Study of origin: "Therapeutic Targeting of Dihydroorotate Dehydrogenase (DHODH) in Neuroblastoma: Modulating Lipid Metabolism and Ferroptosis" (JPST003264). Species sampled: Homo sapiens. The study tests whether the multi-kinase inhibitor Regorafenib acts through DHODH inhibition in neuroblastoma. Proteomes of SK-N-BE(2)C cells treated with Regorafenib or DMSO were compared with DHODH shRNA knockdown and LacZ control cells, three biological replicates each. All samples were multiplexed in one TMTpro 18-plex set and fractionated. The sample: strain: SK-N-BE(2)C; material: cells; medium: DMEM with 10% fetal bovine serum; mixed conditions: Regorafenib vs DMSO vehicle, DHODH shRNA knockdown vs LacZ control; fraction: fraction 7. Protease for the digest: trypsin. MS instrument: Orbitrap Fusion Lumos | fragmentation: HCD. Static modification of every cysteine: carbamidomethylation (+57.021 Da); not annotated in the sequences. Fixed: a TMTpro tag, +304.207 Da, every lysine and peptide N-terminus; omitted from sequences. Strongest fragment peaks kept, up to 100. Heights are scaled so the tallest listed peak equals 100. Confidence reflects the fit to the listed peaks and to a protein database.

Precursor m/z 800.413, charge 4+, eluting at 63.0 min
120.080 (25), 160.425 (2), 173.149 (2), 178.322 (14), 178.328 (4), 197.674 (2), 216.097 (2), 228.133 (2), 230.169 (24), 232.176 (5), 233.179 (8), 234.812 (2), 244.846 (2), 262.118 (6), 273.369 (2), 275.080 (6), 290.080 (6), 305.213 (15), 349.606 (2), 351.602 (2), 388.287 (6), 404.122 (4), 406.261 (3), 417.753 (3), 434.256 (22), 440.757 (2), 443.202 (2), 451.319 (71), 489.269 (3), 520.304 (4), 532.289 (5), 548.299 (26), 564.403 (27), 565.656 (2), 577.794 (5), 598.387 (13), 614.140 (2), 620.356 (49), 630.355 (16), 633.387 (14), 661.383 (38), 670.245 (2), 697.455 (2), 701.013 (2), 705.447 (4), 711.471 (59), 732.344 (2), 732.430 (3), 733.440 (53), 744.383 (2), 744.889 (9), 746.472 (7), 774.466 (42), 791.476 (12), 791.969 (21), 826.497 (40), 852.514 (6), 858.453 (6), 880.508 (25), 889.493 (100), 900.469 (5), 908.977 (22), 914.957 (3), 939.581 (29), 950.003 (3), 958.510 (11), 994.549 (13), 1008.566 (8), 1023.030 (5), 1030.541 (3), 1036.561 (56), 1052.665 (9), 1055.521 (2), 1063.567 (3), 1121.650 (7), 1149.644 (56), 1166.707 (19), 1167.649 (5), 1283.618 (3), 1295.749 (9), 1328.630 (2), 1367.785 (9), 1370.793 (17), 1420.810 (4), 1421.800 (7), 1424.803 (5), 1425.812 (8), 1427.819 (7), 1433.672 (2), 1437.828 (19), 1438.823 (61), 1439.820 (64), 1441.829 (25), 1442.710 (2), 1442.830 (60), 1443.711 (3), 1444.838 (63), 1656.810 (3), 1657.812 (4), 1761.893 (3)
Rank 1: SLDLFNCEVTNLNDYRENVFK
Probability: 0.99
Mods: only the fixed ones; Monoisotopic mass: 3197.6312 Da; Bonds covered: 13 of 20; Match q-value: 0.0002; Organism: Homo sapiens; Neutral mass: 3197.623 Da
Marked peaks:
  451.319 y1
  733.440 b4
  620.356 b3
  880.508 b5
  120.080 imm. F
  908.977 y12^2
  630.355 y7^2
  305.213 tag ion
  994.549 b6
  598.387 y2
  958.510 y13^2
  744.889 y9^2
  858.453 y11^2
  852.514 a5
  900.469 y12-NH3^2
  1023.030 y14^2
  705.447 a4
  404.122 int. NCE
  950.003 y13-NH3^2
  1283.618 b8
  489.269 int. LDLF
  697.455 y3